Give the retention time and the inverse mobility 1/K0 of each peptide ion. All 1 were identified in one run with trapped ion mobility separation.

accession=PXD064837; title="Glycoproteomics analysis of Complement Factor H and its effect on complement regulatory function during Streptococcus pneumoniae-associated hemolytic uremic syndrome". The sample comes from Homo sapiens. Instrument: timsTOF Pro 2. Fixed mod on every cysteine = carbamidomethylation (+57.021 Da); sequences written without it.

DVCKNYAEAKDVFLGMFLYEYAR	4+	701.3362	20.4	0.957